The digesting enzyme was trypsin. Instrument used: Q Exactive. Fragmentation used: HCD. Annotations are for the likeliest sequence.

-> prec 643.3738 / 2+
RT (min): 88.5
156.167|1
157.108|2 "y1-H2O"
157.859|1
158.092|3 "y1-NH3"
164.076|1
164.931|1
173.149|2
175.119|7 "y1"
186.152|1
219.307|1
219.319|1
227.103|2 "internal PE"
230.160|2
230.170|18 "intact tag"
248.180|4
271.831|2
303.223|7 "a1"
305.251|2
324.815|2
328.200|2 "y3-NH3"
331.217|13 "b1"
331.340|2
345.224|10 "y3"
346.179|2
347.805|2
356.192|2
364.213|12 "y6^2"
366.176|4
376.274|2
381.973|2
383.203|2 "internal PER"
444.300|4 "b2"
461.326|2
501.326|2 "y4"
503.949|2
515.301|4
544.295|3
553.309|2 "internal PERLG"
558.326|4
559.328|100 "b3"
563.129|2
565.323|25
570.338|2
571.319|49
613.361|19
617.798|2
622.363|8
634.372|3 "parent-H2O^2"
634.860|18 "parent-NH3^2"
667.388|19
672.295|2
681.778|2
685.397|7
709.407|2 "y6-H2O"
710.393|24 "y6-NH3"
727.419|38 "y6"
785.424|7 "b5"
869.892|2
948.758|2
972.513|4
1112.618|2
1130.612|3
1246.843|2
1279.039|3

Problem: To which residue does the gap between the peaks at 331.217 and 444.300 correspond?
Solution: The two peaks differ by 113.083; this matches leucine or isoleucine (L/I), residue mass 113.084.

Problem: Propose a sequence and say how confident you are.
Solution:
#1 [TMT6plex]-TLDPERLGR, probability 95%

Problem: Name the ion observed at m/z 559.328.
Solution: Identity of m/z 559.328: b3 - the first 3 residues (TLD), charge 1+.

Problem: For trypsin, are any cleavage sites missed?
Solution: Missed cleavage count: 1; located after R6.

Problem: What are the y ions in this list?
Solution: y1, y3, y4 and y6.

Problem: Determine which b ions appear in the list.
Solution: b1, b2, b3 and b5.